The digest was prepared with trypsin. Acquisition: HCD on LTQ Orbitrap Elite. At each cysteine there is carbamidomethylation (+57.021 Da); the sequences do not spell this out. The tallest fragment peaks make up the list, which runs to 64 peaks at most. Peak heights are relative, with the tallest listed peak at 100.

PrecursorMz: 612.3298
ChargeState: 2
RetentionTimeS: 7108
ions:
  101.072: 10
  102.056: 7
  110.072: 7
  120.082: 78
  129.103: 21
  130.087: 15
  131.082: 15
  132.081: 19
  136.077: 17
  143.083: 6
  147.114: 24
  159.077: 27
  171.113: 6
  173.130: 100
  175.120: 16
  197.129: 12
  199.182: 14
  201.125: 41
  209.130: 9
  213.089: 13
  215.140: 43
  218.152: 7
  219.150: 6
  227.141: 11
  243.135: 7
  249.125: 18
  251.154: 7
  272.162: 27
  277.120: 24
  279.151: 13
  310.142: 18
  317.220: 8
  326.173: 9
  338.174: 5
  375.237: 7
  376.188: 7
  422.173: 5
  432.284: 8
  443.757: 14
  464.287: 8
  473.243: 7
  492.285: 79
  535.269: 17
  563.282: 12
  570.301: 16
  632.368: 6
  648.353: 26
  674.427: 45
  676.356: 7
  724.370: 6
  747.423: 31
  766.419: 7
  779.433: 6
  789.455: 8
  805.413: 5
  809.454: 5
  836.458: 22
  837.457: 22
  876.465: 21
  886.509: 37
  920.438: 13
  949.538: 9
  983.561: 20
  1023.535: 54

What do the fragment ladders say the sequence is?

A precursor at m/z 612.3298 with charge 2+ means a neutral mass of 1222.645 Da.

Starting from water plus a proton (19.018), the y series reads from the C-terminus:
y1 175.120: +156.102 = R
y3 375.237: +200.117 = perhaps L/I + S, or T + V (order unknown)
y4 535.269: +160.032 = C(+57.02)
y5 648.353: +113.084 = L/I
y6 747.423: +99.070 = V
y7 876.465: +129.042 = E
y8 1023.535: +147.070 = F
The gap from the last y ion to the whole peptide (MH+) is 200.12, which corresponds to perhaps L/I + S, or T + V (order unknown)

Sequence with mass gaps: [200.12]FEVLC[200.117]R. Leu and Ile weigh the same, so both are written L.

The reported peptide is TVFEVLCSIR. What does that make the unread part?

Gap 200.12 -> TV (200.116)
Gap 200.117 -> SI (200.116)
The peptide's calculated mass is 1222.638 Da.

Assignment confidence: confident, 99%
Fragment matches: [(175.120, "y1+"), (375.237, "y3+"), (535.269, "y4+"), (648.353, "y5+"), (747.423, "y6+"), (876.465, "y7+"), (1023.535, "y8+"), (201.125, "b2+"), (173.130, "a2+"), (376.188, "internal-VFE"), (102.056, "imm. E"), (120.082, "imm. F")]
Probable co-eluting peptide: SALLGFAETLAK (2+, m/z 610.85): y1+ 147.114, b2+ 159.077, y2+ 218.152, b3+ 272.162, y4+ 432.284, y6+ 632.368, y7+ 779.433, y8+ 836.458, y9+ 949.538